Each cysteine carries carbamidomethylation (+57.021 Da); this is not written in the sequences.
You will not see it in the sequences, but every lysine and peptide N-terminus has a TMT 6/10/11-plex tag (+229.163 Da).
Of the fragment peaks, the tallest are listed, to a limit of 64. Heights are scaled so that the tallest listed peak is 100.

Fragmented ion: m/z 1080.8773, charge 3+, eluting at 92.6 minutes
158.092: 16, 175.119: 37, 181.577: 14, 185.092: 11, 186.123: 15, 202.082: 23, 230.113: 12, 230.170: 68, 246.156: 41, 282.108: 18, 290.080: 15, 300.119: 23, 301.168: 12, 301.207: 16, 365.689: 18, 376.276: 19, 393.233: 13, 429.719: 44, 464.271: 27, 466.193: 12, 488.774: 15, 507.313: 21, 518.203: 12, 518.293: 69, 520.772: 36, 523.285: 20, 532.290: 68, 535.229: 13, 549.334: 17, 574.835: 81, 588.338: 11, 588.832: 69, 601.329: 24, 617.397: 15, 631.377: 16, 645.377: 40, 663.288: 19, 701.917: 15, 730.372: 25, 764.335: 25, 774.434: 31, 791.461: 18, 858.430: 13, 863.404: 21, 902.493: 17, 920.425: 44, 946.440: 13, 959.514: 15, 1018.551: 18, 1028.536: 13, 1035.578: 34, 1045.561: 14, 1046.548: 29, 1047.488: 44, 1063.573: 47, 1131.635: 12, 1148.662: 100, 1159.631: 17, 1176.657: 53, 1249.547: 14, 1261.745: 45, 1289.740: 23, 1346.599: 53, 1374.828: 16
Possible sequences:
1. YRIEQGSLILSNVQPSDTM(+15.99)VTQCEAR - almost certain, 99%
Mods: oxidation on M19 | Formula: C133[13C]4H227N38[15N]O47S2 | Precursor mass error: -0.5 ppm | Cleavages seen: 14 of 25 | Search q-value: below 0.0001 | Residues whose order the peaks leave open: I3-E4, Q5-G6, S11-M19, C23-E24
Explained peaks: 158.092 -> y1-NH3, 175.119 -> y1, 230.170 -> tag ion, 246.156 -> y2, 282.108 -> internal-PSD-H2O, 300.119 -> internal-PSD, 393.233 -> b1, 488.774 -> b6++, 518.203 -> y4-NH3, 523.285 -> b7-H2O++, 532.290 -> b7++, 535.229 -> y4, 549.334 -> b2, 588.832 -> b8++, 645.377 -> b9++, 663.288 -> y5, 701.917 -> b10++, 764.335 -> y6, 774.434 -> b4-NH3, 791.461 -> b4, 863.404 -> y7, 902.493 -> b5-NH3, 946.440 -> y8-CH4SO, 959.514 -> b6-NH3, 1035.578 -> a7, 1045.561 -> b7-H2O, 1046.548 -> b7-NH3, 1047.488 -> y9-CH4SO, 1063.573 -> b7, 1148.662 -> a8, 1159.631 -> b8-NH3, 1176.657 -> b8, 1249.547 -> y11-CH4SO, 1261.745 -> a9, 1289.740 -> b9, 1346.599 -> y12-CH4SO

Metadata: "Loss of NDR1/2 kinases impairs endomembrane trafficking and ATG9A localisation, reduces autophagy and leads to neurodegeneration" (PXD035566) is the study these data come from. Derived from Mus musculus. The study asks how loss of the kinases NDR1 and NDR2 in neurons affects brain proteostasis, endocytosis and autophagy. Hippocampi from five neuron-specific Ndr1/2 double knockout mice and five control littermates at postnatal day 20 were TMT 10-plex labelled and analysed for total proteome and phosphoproteome. Only two runs are deposited: one high-pH fraction of the total proteome acquired with two fragmentation methods. Conditions of this sample: strain: C57BL/6J background; material: hippocampus; time: postnatal day 20; extract: total proteome (phospho-enrichment flow-through), high-pH reversed-phase fraction; tmt mix: 5 control and 5 Ndr1/2 double knockout hippocampi; fraction: high-pH fraction 4. Proteolysis: trypsin. Fragmentation by HCD; spectra measured on Orbitrap Eclipse.